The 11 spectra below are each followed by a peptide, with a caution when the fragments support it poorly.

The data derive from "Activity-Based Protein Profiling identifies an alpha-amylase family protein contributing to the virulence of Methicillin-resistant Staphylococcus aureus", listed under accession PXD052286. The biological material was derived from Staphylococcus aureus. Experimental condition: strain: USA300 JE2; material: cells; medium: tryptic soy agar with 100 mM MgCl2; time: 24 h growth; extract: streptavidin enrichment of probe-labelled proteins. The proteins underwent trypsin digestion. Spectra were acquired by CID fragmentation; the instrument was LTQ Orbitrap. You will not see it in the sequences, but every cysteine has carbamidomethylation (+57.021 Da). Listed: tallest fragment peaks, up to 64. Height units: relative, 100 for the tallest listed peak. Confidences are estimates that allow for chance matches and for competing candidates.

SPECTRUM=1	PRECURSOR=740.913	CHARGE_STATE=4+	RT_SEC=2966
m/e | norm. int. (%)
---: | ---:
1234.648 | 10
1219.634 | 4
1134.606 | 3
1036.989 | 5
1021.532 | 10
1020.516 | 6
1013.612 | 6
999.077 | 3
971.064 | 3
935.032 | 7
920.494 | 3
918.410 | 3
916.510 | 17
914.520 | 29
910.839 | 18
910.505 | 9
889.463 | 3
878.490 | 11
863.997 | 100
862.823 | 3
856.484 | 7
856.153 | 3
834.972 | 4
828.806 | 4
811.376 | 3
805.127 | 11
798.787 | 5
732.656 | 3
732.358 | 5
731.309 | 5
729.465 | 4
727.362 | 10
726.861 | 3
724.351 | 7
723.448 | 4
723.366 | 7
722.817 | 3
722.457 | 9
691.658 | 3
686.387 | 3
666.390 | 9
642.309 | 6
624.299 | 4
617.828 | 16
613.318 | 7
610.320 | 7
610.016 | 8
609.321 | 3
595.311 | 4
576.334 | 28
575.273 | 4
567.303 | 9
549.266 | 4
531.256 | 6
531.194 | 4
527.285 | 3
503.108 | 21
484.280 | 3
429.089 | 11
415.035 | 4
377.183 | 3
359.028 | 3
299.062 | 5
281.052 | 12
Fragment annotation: 863.997 = y16²⁺ | 576.334 = y16³⁺ | 914.520 = y17²⁺ | 610.016 = y17³⁺ | 971.064 = y18²⁺ | 916.510 = y25³⁺ | 377.183 = b3 | 549.266 = b5 | 1020.516 = b9 | 1234.648 = b11 | 531.256 = b5-H2O | 686.387 = int PIFNLT
Best candidate: NVYTAPIFNLTPESIPVVAVLHSTHIK
How sure: toss-up
Next best: nothing close
Neutral mass: 2959.623 Da

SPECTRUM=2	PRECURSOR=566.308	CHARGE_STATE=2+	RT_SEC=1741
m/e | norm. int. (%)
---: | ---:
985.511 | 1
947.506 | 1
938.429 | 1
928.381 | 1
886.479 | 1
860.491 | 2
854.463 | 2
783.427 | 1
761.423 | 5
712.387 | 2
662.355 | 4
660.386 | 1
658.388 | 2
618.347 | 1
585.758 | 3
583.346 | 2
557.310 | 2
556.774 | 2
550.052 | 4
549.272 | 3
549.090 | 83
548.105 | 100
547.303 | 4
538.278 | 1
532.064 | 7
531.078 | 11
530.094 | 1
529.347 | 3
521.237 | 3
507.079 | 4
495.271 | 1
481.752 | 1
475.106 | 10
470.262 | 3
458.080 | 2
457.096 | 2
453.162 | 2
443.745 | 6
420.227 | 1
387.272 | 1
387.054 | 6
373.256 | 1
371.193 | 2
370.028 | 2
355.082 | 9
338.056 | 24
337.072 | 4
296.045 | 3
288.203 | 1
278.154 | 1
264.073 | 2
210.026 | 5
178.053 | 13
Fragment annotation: 278.154 = y2 | 420.227 = y4 | 549.272 = y5 | 662.355 = y6 | 761.423 = y7 | 860.491 = y8 | 495.271 = y9²⁺ | 371.193 = b4 | 470.262 = b5 | 583.346 = b6 | 712.387 = b7 | 783.427 = b8 | 854.463 = b9 | 985.511 = b10
Best candidate: AAEVVLEAAMK
How sure: very likely
Next best: nothing close
Calculated mass: 1130.6005 Da
Neutral mass: 1130.601 Da

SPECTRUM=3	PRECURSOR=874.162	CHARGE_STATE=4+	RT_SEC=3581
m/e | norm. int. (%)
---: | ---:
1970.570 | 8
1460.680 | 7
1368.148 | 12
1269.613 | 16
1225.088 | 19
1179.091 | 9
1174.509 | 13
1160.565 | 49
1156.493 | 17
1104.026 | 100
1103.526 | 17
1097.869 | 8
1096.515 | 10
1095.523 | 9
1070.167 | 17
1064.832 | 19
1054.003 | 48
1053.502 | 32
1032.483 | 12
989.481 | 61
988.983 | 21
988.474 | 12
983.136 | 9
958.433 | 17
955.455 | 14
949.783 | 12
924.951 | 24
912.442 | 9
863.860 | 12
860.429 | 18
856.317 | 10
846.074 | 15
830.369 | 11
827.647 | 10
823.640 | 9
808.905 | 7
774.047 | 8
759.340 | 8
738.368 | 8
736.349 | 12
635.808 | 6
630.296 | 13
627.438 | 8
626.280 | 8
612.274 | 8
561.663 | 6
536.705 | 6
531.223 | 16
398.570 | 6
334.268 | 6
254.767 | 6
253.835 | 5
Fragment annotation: 738.368 = y12²⁺ | 860.429 = y14²⁺ | 924.951 = y15²⁺ | 988.983 = y16²⁺ | 1053.502 = y17²⁺ | 1104.026 = y18²⁺ | 736.349 = y18³⁺ | 1160.565 = y19²⁺ | 774.047 = y19³⁺ | 1225.088 = y20²⁺ | 846.074 = y21³⁺ | 1368.148 = y24²⁺ | 912.442 = y24³⁺ | 955.455 = y25³⁺ | 988.474 = y26³⁺ | 1070.167 = y28³⁺ | 827.647 = y29⁴⁺ | 531.223 = b5 | 630.296 = b6 | 759.340 = b7 | 830.369 = b8 | 958.433 = b10 | 1174.509 = b12 | 1095.523 = y18-NH3²⁺ | 612.274 = b6-H2O | 1156.493 = b12-H2O | 1054.003 = y17²⁺+i
Best candidate: DAVNMVEAGASEITEQEMLEAIFFGHEEIQR
How sure: very likely
Next best: nothing close
Calculated mass: 3492.6177 Da
Organism: Staphylococcus aureus
Neutral mass: 3492.619 Da

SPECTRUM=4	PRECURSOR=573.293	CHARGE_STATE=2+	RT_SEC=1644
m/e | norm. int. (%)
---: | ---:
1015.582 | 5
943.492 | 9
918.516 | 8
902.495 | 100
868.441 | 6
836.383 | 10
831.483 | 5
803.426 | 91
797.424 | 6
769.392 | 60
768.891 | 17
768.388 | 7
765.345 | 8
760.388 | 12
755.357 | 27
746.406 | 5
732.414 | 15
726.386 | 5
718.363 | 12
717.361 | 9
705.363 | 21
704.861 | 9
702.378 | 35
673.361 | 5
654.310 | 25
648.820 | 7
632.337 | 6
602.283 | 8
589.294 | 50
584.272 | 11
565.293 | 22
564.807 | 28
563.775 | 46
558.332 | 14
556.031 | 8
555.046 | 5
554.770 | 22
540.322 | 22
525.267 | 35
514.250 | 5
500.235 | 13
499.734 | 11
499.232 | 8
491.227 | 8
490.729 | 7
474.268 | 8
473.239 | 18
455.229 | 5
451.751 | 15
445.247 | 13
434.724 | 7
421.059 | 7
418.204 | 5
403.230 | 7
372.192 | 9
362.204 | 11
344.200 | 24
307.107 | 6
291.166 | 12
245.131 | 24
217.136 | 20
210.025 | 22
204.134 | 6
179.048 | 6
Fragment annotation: 418.204 = y4 | 632.337 = y6 | 514.250 = b5
Best candidate: DADLVITGEGR
How sure: toss-up
Next best: nothing close
Neutral mass: 1144.571 Da

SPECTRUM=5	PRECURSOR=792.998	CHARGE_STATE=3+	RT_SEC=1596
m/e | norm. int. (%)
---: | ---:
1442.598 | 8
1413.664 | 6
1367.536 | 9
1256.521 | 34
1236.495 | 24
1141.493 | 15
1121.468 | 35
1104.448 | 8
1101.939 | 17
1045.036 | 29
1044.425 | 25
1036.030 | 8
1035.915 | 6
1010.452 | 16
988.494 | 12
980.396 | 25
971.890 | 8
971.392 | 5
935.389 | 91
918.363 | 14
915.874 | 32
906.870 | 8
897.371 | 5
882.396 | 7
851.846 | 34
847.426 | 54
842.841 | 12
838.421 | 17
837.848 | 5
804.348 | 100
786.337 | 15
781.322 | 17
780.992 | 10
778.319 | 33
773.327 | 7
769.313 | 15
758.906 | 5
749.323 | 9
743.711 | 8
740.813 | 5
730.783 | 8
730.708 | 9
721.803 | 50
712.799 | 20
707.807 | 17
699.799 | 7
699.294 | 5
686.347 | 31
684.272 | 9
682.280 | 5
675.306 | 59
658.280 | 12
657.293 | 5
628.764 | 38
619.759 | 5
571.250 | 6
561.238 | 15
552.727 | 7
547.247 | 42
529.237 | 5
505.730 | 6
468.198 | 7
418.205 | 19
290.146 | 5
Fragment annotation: 290.146 = y2 | 418.205 = y3 | 547.247 = y4 | 675.306 = y5 | 804.348 = y6 | 935.389 = y7 | 468.198 = y7²⁺ | 1121.468 = y8 | 561.238 = y8²⁺ | 1236.495 = y9 | 1367.536 = y10 | 684.272 = y10²⁺ | 882.396 = b9 | 1010.452 = b10 | 505.730 = b10²⁺ | 1141.493 = b11 | 571.250 = b11²⁺ | 1256.521 = b12 | 628.764 = b12²⁺ | 1442.598 = b13 | 721.803 = b13²⁺ | 851.846 = b15²⁺ | 915.874 = b16²⁺ | 980.396 = b17²⁺ | 1044.425 = b18²⁺ | 1101.939 = b19²⁺ | 529.237 = y4-H2O | 657.293 = y5-H2O | 658.280 = y5-NH3 | 786.337 = y6-H2O | 918.363 = y7-NH3 | 1104.448 = y8-NH3 | 552.727 = y8-NH3²⁺ | 619.759 = b12-H2O²⁺ | 712.799 = b13-H2O²⁺ | 778.319 = b14-H2O²⁺ | 842.841 = b15-H2O²⁺ | 906.870 = b16-H2O²⁺ | 971.392 = b17-H2O²⁺ | 971.890 = b17-NH3²⁺ | 1035.915 = b18-NH3²⁺
Best candidate: IGETHEGASQMDWMEQEQDR
How sure: near certain
Next best: nothing close
Calculated mass: 2375.9747 Da
Neutral mass: 2375.972 Da

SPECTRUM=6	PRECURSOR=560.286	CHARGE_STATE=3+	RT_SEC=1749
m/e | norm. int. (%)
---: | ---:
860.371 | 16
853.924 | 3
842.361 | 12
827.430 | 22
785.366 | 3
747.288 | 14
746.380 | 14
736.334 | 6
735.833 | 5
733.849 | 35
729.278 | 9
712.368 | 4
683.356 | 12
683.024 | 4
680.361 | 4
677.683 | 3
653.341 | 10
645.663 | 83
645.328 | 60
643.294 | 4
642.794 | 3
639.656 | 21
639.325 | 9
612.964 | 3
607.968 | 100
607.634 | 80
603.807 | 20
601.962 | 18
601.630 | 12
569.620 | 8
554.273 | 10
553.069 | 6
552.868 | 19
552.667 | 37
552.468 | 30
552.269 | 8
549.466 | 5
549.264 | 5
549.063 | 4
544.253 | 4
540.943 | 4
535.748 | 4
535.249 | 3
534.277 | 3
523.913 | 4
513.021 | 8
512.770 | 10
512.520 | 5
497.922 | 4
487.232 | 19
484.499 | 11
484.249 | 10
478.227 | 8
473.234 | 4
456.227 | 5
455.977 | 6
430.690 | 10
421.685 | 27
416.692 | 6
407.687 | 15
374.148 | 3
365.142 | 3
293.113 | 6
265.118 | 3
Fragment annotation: 733.849 = y12²⁺ | 487.232 = b8²⁺ | 478.227 = b8-H2O²⁺ | 535.748 = b9-H2O²⁺ | 554.273 = p-H2O³⁺
Best candidate: VITTEHEYDFGIVR
How sure: toss-up
Next best: nothing close
Neutral mass: 1677.836 Da

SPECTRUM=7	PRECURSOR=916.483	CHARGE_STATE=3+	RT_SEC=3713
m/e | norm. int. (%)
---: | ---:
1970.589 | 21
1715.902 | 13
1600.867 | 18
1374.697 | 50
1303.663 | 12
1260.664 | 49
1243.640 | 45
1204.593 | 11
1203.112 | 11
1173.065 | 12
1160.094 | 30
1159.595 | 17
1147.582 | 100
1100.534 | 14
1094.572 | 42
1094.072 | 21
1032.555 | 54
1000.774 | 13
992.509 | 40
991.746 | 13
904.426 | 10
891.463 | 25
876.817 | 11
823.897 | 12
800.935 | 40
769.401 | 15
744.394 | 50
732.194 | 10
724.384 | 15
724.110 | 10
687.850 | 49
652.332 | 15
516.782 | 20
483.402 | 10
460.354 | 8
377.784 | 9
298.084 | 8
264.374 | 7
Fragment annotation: 1032.555 = y9 | 516.782 = y9²⁺ | 1147.582 = y10 | 1260.664 = y11 | 891.463 = b8 | 992.509 = b9 | 1204.593 = b11 | 1303.663 = b12 | 1374.697 = b13 | 1600.867 = b15 | 1715.902 = b16 | 1243.640 = y11-NH3
Best candidate: YPLADFALTPDVAIIDPQFVMSVPK
How sure: likely
Next best: PYLADFALTPDVAIIDPQFVMSVPK (long shot)
Neutral mass: 2746.427 Da

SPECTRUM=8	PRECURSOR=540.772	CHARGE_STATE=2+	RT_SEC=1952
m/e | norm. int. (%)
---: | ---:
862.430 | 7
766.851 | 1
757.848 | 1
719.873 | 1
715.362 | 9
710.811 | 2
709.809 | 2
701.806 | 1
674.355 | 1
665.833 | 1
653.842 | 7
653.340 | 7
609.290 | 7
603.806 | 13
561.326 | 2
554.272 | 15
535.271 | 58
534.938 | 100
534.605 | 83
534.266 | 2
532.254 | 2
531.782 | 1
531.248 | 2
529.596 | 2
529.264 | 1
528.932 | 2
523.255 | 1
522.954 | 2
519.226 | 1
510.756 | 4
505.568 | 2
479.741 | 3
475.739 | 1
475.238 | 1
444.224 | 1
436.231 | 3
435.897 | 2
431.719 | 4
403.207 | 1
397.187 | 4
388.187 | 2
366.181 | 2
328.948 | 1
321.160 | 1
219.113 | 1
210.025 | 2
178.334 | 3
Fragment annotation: 715.362 = y6 | 862.430 = y7 | 431.719 = y7²⁺ | 219.113 = b2 | 366.181 = b3 | 532.254 = p-NH3²⁺
Best candidate: FAFPNELDK
How sure: very likely
Next best: nothing close
Calculated mass: 1079.5288 Da
Neutral mass: 1079.529 Da

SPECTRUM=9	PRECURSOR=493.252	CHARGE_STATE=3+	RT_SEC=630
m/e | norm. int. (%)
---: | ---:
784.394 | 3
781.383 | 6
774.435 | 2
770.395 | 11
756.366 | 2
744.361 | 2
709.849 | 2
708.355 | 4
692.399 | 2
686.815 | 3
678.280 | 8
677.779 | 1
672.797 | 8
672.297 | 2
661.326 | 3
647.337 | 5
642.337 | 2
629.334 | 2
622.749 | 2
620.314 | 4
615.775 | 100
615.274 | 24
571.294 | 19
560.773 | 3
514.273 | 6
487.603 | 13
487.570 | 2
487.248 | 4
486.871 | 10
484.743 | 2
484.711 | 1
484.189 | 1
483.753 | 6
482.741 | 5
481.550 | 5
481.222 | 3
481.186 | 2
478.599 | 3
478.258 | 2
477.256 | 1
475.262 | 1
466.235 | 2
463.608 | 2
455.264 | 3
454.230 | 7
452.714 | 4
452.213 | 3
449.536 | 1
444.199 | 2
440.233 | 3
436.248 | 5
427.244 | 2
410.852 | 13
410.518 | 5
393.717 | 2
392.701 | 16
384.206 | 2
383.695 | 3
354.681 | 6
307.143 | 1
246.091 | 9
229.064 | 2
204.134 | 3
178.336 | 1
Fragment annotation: 514.273 = y4 | 571.294 = y5 | 708.355 = y6 | 354.681 = y6²⁺ | 661.326 = y12²⁺ | 642.337 = b6 | 770.395 = b7 | 454.230 = b8²⁺ | 482.741 = b9²⁺ | 487.248 = p-H2O³⁺
Best candidate: RPYAPGQHGPNQR
How sure: very likely
Next best: nothing close
Calculated mass: 1476.7334 Da
Organism: Staphylococcus aureus
Neutral mass: 1476.734 Da

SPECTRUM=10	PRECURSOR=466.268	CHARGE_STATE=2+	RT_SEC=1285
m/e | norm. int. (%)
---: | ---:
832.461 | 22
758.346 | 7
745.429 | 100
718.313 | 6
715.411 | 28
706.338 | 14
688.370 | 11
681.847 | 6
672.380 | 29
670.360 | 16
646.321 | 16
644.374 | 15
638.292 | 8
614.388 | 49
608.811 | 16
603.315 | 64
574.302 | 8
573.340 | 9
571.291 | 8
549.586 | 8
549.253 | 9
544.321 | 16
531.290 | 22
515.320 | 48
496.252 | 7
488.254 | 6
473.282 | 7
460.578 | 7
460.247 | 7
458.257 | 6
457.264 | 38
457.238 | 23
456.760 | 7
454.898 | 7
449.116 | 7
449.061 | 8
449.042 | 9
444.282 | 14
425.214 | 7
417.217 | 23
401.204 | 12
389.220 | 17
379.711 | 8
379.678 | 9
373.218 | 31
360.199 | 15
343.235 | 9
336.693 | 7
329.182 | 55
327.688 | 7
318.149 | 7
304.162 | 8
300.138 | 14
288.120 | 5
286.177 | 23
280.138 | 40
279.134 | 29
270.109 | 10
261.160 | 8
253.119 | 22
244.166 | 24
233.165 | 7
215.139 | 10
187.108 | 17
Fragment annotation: 244.166 = y2 | 343.235 = y3 | 444.282 = y4 | 515.320 = y5 | 614.388 = y6 | 745.429 = y7 | 373.218 = y7²⁺ | 832.461 = y8 | 187.108 = b2 | 318.149 = b3 | 417.217 = b4 | 488.254 = b5 | 688.370 = b7 | 300.138 = b3-H2O | 571.291 = b6-H2O | 670.360 = b7-H2O | 389.220 = a4 | 457.264 = p-H2O²⁺
Best candidate: VSMVATVPK
How sure: near certain
Next best: nothing close
Calculated mass: 930.5208 Da
Organism: Staphylococcus aureus
Neutral mass: 930.521 Da

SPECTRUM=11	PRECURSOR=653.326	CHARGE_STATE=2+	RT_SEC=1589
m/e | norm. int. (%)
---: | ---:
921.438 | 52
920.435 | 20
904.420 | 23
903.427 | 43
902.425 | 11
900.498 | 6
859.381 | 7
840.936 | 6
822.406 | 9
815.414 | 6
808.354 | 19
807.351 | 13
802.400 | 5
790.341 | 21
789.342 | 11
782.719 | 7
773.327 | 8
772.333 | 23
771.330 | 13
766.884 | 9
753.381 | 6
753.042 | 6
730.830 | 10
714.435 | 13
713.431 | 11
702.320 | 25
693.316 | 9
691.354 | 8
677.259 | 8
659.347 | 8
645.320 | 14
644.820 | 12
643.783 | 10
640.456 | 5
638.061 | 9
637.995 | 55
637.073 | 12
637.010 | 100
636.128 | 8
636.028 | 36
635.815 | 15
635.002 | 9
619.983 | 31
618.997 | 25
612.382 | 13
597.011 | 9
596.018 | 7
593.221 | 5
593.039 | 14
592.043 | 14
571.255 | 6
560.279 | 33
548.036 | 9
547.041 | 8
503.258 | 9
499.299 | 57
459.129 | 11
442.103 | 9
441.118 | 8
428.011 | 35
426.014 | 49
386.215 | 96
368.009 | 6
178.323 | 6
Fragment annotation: 386.215 = y3 | 499.299 = y4 | 612.382 = y5 | 713.431 = y6 | 593.221 = b5 | 807.351 = b7 | 920.435 = b8 | 789.342 = b7-H2O | 902.425 = b8-H2O
Best candidate: ENYDATIIPNR
How sure: very likely
Next best: nothing close
Calculated mass: 1304.6361 Da
Organism: Staphylococcus aureus
Neutral mass: 1304.637 Da